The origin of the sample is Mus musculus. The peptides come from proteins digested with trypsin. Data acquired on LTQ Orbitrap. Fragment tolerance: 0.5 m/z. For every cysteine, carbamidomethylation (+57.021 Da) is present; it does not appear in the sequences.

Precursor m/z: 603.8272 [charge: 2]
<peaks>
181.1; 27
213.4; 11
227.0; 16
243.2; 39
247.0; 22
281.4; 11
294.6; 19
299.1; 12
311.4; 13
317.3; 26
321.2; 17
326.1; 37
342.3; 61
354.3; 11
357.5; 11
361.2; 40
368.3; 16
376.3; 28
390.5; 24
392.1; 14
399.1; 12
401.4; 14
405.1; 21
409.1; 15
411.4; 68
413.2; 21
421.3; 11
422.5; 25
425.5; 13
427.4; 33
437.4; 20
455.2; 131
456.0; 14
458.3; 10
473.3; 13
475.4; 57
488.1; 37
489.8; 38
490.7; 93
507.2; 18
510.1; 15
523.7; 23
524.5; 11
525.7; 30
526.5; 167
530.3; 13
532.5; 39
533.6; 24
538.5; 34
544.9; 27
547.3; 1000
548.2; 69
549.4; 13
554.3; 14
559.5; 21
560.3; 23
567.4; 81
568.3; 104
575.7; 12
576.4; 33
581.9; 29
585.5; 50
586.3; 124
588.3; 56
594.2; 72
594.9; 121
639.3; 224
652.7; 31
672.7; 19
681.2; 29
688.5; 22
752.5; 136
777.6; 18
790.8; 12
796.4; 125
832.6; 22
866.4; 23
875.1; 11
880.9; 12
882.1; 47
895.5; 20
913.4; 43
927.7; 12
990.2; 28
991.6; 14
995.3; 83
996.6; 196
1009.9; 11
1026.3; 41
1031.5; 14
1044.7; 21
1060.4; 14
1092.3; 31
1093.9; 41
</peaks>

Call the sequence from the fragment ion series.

Precursor m/z = 603.8272, charge = 2+, neutral mass = 1205.640 Da.

y fragments, read from the C-terminus, starting with one water and one proton (19.018):
y 181.1: +162.1 = an unread stretch
y 411.4: +230.3 = possibly D + D, or E + T, or M + V (order not shown)
y 526.5: +115.1 = D
y 639.3: +112.8 = L/I
y 752.5: +113.2 = L/I
y 996.6: +244.1 = possibly D + E, or F + P, or L/I + M, or M(+15.99) + P (order not shown)
Subtracting the last y ion from MH+: 210.0 = possibly L/I + P (order not shown)

Series: b; read from: N-terminus; start: a proton (1.007):
b 326.1: +325.1 = an unread stretch
b 455.2: +129.1 = E
b 568.3: +113.1 = L/I
b 796.4: +228.1 = possibly D + L/I, or E + V, or M + P, or N + N (order not shown)
(MH+ - H2O) less the final b ion: 392.2 = an unread stretch

Between the cleavages of b 326.1 and y 996.6, by the precursor mass: 115.0 = D

Putting the steps together: [210.0]DELLD[230.3][162.1]. This is not a full sequence. Any L could be I.

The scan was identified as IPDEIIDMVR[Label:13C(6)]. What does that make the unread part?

IP accounts for the 210.0 gap (calc. 210.137).
MV accounts for the 230.3 gap (calc. 230.109).
R[Label:13C(6)] accounts for the 162.1 gap (calc. 162.121).
Whole peptide: calculated 1205.642 Da, measured 1205.640.

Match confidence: very strong, 99%
Matched peaks:
| m/z | ion |
|---|---|
| 181.1 | y1 |
| 326.1 | b3 |
| 411.4 | y3 |
| 427.4 | a4 |
| 455.2 | b4 |
| 526.5 | y4 |
| 547.3 | y9^2 |
| 568.3 | b5 |
| 594.9 | precursor-H2O^2 |
| 639.3 | y5 |
| 752.5 | y6 |
| 796.4 | b7 |
| 996.6 | y8 |